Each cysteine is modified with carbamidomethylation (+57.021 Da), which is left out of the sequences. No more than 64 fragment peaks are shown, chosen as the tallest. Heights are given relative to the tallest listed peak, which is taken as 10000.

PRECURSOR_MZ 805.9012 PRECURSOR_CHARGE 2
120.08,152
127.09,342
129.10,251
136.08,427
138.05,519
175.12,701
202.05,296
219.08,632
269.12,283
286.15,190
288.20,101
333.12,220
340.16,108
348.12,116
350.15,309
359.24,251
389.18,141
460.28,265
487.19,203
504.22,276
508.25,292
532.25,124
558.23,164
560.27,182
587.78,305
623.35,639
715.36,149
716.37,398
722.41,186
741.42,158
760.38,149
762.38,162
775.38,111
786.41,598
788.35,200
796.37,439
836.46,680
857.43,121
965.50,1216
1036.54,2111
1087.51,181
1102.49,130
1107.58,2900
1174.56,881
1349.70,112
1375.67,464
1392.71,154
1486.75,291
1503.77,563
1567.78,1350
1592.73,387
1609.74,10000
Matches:
- AM(ox)NK(carb)AAENVYTAIR (probable)
Modified residues: oxidation on M2 and carbamylation on K4
Formula: C67H111N21O23S
Monoisotopic mass: 1609.7882 Da
Precursor error: -0.2 ppm
Backbone bonds with an ion: 12 of 13
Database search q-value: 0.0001
Order not shown by the fragments: A1-M2
Explained peaks: y1 at 175.12 | y2 at 288.20 | y3 at 359.24 | y4 at 460.28 | y5 at 623.35 | y6 at 722.41 | y7 at 836.46 | y8 at 965.50 | y9 at 1036.54 | y10 at 1107.58 | y12 at 1392.71 | b2 at 219.08 | b3 at 333.12 | b4 at 504.22 | y12-17 at 1375.67 | b3-64 at 269.12 | b4-17 at 487.19 | b5-17 at 558.23 | b10-64 at 1087.51 | Imm-Y at 136.08

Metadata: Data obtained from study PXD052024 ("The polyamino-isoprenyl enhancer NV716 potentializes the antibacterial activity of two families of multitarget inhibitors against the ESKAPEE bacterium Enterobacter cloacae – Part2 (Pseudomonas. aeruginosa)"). Material from Pseudomonas aeruginosa BWHPSA046 was analysed. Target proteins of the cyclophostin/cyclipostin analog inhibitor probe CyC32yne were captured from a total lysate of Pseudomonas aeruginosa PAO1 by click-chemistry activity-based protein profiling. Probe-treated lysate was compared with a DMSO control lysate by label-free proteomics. The protease used was trypsin. MS instrument: Q Exactive Plus. Processing: isotope clusters collapsed and converted to charge 1; other peaks left as measured.